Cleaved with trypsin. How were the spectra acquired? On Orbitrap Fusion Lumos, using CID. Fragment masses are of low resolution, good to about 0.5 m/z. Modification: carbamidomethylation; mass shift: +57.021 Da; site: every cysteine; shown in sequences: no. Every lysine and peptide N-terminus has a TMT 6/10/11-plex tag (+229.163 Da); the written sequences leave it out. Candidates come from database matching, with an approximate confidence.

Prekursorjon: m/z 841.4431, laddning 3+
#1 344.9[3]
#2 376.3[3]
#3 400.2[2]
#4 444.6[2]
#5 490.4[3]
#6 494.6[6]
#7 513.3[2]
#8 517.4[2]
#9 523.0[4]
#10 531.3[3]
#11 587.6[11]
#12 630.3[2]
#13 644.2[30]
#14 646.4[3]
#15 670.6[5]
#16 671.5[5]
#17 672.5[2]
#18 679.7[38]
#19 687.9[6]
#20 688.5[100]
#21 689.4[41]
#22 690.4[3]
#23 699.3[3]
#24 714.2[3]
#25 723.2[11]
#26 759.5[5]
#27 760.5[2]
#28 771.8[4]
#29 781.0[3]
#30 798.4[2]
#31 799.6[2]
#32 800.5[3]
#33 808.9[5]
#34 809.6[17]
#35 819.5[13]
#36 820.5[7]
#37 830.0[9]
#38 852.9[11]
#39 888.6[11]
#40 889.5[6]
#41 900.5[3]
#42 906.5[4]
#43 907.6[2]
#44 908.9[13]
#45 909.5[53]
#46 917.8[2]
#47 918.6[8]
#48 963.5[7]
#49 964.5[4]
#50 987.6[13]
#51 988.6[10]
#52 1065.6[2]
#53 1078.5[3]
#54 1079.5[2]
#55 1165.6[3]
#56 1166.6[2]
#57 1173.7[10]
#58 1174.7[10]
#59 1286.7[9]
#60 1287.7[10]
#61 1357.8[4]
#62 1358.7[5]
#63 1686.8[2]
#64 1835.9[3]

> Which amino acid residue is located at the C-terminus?
K = lysine.

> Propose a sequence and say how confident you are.
SSLELEVGEIASDGSMPTNK (confidence 99%)

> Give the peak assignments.
344.9 y4++
490.4 y2+
517.4 b3+
587.6 b9++
644.2 b10++
646.4 b4+
671.5 y4-NH3+
672.5 y4-NH3+ isotope
679.7 b11++
688.5 y4+
689.4 y4+ isotope
723.2 b12++
759.5 b5+
760.5 b5+ isotope
819.5 y5+
820.5 y5+ isotope
852.9 b15++
888.6 b6+
906.5 y6+
907.6 y6+ isotope
908.9 b16-H2O++
963.5 y7+
964.5 y7+ isotope
987.6 b7+
988.6 b7+ isotope
1078.5 y8+
1079.5 y8+ isotope
1165.6 y9+
1166.6 y9+ isotope
1173.7 b9+
1286.7 b10+
1357.8 b11+